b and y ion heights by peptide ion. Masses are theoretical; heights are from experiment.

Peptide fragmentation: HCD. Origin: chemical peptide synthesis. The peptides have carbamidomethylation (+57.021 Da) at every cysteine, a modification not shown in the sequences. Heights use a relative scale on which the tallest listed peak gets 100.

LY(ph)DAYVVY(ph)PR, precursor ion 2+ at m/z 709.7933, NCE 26
175.1190: 16 = y1
272.1717: 36 = y2
357.1210: 41 = b2
472.1479: 57 = b3
515.2014: 60 = y3
543.1851: 60 = b4
614.2698: 75 = y4
706.2484: 28 = b5
713.3382: 100 = y5
876.4016: 69 = y6
947.4387: 29 = y7
1062.4656: 49 = y8

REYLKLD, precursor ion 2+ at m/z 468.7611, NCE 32
134.0448: 2 = y1
247.1288: 27 = y2
286.1510: 4 = b2
345.7003: 2 = b5^2
375.2238: 6 = y3
402.2423: 55 = b6^2
449.2143: 17 = b3
562.2984: 70 = b4
690.3933: 100 = b5

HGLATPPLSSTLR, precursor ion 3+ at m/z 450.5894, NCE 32
175.1190: 20 = y1
195.0876: 21 = b2
240.6319: 2 = b5^2
288.2030: 4 = y2
289.1583: 13 = b6^2
308.1717: 15 = b3
337.6847: 2 = b7^2
379.2088: 23 = b4
387.2294: 14 = y7^2
389.2507: 6 = y3
435.7558: 32 = y8^2
476.2827: 22 = y4
480.2565: 100 = b5
481.2587: 21 = b10^2
563.3148: 100 = y5
577.3093: 6 = b6
676.3988: 41 = y6
773.4516: 83 = y7
787.4461: 3 = b8
870.5043: 4 = y8

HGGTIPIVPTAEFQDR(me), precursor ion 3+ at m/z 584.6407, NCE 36
189.1346: 34 = y1
195.0876: 7 = b2
252.1091: 2 = b3
282.1505: 17 = b6^2
304.1616: 2 = y2
353.1568: 16 = b4
432.2201: 7 = y3
466.2408: 100 = b5
489.2380: 15 = y8^2
563.2936: 10 = b6
579.2885: 23 = y4
676.3777: 48 = b7
708.3311: 18 = y5
775.4461: 12 = b8
779.3682: 37 = y6
880.4159: 38 = y7
977.4687: 85 = y8
1076.5371: 1 = y9

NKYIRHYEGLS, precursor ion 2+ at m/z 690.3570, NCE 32
106.0499: 6 = y1
110.0706: 6 = imm H
219.1339: 5 = y2
243.1452: 16 = b2
406.2085: 22 = b3
488.2616: 14 = b7^2
552.7829: 35 = b8^2
581.2936: 52 = b9^2
633.3355: 8 = y10^2
637.8356: 31 = b10^2
675.3937: 9 = b5
812.4526: 18 = b6
861.4213: 27 = y7
974.5054: 46 = y8
975.5159: 16 = b7
1104.5585: 6 = b8
1137.5687: 100 = y9
1161.5800: 18 = b9

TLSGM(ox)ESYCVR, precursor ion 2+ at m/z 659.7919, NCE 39
175.1190: 77 = y1
215.1390: 57 = b2
274.1874: 17 = y2
302.1711: 6 = b3
434.2180: 30 = y3
597.2814: 47 = y4
684.3134: 100 = y5
813.3560: 87 = y6
1017.4128: 8 = y8
1104.4448: 19 = y9

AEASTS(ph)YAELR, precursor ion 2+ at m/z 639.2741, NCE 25
175.1190: 15 = y1
201.0870: 100 = b2
272.1241: 43 = b3
288.2030: 22 = y2
359.1561: 16 = b4
417.2456: 24 = y3
460.2038: 19 = b5
488.2827: 31 = y4
539.2343: 64 = y9^2
651.3461: 15 = y5
818.3444: 23 = y6
919.3921: 21 = y7
1006.4241: 47 = y8
1077.4612: 54 = y9

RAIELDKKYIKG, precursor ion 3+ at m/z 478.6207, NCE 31
204.1343: 29 = y2
228.1455: 2 = b2
235.6397: 3 = b4^2
292.1818: 2 = b5^2
304.6920: 8 = y5^2
317.2183: 5 = y3
341.2296: 3 = b3
368.7394: 64 = y6^2
426.2529: 4 = y7^2
470.2722: 35 = b4
477.7902: 20 = b8^2
480.2816: 19 = y4
482.7949: 6 = y8^2
559.3218: 27 = b9^2
583.3562: 11 = b5
603.8583: 3 = y10^2
608.3766: 22 = y5
615.8639: 51 = b10^2
698.3832: 100 = b6
736.4716: 3 = y6
826.4781: 19 = b7
954.5731: 3 = b8

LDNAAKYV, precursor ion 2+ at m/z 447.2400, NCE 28
118.0863: 39 = y1
229.1183: 100 = b2
281.1496: 26 = y2
343.1612: 28 = b3
409.2445: 59 = y3
414.1983: 16 = b4
480.2816: 48 = y4
485.2354: 8 = b5
551.3188: 28 = y5
665.3617: 87 = y6
776.3937: 23 = b7
780.3887: 99 = y7

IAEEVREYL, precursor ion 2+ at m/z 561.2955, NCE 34
132.1019: 19 = y1
185.1284: 59 = b2
295.1652: 11 = y2
314.1711: 6 = b3
414.2165: 2 = b7^2
443.2137: 2 = b4
580.3090: 15 = y4
679.3774: 40 = y5
698.3832: 3 = b6
808.4199: 40 = y6
827.4258: 11 = b7
937.4625: 99 = y7
990.4891: 8 = b8
1008.4996: 100 = y8

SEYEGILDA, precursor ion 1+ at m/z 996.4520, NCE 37
205.0819: 14 = y2
217.0819: 100 = b2
318.1660: 7 = y3
380.1452: 31 = b3
509.1878: 5 = b4
566.2093: 16 = b5
679.2933: 2 = b6

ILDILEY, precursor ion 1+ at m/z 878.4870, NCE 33
227.1754: 20 = b2
311.1237: 2 = y2
342.2024: 100 = b3
424.2078: 2 = y3
455.2864: 25 = b4
568.3705: 3 = b5

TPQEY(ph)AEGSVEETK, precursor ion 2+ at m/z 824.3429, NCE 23
147.1128: 7 = y1
199.1077: 7 = b2
248.1605: 28 = y2
377.2031: 11 = y3
456.2089: 11 = b4
506.2457: 26 = y4
692.3461: 12 = y6
699.2385: 11 = b5
725.2927: 83 = y12^2
749.3676: 49 = y7
770.2756: 11 = b6
773.8191: 100 = y13^2
878.4102: 15 = y8
899.3182: 15 = b7
949.4473: 29 = y9
1192.4769: 27 = y10
1321.5195: 12 = y11

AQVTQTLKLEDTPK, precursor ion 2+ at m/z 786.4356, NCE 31
147.1128: 31 = y1
200.1030: 100 = b2
244.1656: 57 = y2
299.1714: 24 = b3
345.2133: 31 = y3
400.2191: 12 = b4
460.2402: 12 = y4
528.2776: 7 = b5
589.2828: 11 = y5
637.3535: 33 = y11^2
686.8878: 35 = y12^2
702.3668: 17 = y6
742.4094: 16 = b7
830.4618: 14 = y7
943.5459: 17 = y8
983.5884: 8 = b9
1044.5935: 40 = y9
1112.6310: 7 = b10
1172.6521: 17 = y10
1227.6580: 14 = b11
1273.6998: 34 = y11
1372.7682: 19 = y12